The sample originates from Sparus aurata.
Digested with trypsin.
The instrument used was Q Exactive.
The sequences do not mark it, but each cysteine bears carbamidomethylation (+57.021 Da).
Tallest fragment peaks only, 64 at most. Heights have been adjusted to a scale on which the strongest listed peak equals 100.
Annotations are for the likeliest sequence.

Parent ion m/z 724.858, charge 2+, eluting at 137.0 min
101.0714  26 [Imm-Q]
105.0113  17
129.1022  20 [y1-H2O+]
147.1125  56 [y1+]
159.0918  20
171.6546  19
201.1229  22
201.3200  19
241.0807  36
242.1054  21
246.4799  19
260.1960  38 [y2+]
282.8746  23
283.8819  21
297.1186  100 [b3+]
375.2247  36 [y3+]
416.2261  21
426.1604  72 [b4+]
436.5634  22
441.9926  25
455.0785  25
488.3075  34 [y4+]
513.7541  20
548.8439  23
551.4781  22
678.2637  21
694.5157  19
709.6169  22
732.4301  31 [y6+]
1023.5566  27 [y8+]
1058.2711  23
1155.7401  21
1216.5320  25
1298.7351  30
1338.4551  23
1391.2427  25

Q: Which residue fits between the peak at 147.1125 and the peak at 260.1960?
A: The gap is 113.0835, which matches leucine or isoleucine (L/I), residue mass 113.0841.

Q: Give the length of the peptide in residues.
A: 12 residues.

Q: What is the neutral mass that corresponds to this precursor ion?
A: With 1.00728 as the proton mass, (m/z − 1.00728) × 2 = 1447.701 Da.

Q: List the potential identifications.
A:
1. (pyro)-QGQEYQMLLDIK: confident, 99%

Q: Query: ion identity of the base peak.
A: m/z 297.1186, ion b3+, the first 3 residues (QGQ), charge 1+.

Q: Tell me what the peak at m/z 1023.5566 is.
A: m/z 1023.5566 = y8+; the last 8 residues (YQMLLDIK), charge 1+.